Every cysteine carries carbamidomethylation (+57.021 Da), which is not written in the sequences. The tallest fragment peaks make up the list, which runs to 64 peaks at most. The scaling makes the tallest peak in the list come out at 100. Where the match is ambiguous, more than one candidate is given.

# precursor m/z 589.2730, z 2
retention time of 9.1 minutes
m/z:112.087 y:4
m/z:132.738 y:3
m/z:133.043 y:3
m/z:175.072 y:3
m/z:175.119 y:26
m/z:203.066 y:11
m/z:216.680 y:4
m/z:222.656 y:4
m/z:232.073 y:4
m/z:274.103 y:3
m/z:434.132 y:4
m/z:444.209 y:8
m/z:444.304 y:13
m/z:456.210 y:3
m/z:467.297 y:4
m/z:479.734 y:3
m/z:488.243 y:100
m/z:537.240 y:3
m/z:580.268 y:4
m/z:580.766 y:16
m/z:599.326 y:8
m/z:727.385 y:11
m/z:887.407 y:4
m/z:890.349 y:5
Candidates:
1. SDACQGDRIR: 0.99
Formula: C44H76N18O18S | Theoretical neutral mass: 1176.5306 Da | Mass error: +0.7 ppm | From protein: Zn-containing alcohol dehydrogenase (FRAAL4829, Q0RGB8) | Protein's organism: Frankia alni | Stretches of unproven order: S1-D2, Q5-D7
Marked peaks:
- y1, 175.119
- y3, 444.304
- y8^2, 488.243
- b2, 203.066
- b3, 274.103
- b4, 434.132
- b8, 890.349
- y5-NH3, 599.326
- y6-NH3, 727.385
- y7-NH3, 887.407
- y7-NH3^2, 444.209
- y8-NH3^2, 479.734
- y9-NH3^2, 537.240
- a2, 175.072
- precursor-H2O^2, 580.268
- internal AC, 232.073
- immonium R-NH3, 112.087
- immonium C(cam), 133.043

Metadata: Sampled organism(s): Frankia alni ACN14a. Sample conditions: strain: ACN14a. Enzyme: trypsin. MS instrument: Q Exactive.